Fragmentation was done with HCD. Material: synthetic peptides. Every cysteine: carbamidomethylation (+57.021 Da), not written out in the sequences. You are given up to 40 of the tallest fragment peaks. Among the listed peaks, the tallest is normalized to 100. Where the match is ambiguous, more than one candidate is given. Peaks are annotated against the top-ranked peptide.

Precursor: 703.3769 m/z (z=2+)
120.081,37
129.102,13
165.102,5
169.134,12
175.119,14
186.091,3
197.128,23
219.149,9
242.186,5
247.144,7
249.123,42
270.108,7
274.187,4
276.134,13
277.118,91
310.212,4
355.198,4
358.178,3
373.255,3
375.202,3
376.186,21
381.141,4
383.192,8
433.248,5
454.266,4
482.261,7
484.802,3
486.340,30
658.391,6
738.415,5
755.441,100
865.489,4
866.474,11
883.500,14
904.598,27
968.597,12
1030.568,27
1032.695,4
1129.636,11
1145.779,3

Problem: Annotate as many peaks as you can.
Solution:
755.441 → y7
277.118 → b2
249.123 → a2
120.081 → imm F
486.340 → y4
1030.568 → y9
376.186 → b3
175.119 → y1
883.500 → y8
276.134 → FQ internal
866.474 → y8-NH3
1129.636 → y10
219.149 → VF-CO internal
383.192 → PGDL internal
482.261 → PGDLV internal
270.108 → PGD internal
247.144 → VF internal
658.391 → y6
433.248 → y8-H2O^2
738.415 → y7-NH3
865.489 → y8-H2O
274.187 → y2
358.178 → b3-H2O
373.255 → y3
375.202 → VFQ internal

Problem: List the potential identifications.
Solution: FEVFQPGDLVVR (prob. 0.99)

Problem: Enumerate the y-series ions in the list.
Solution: y1, y2, y3, y4, y6, y7, y8, y9 and y10.

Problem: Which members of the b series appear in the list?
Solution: b2 and b3.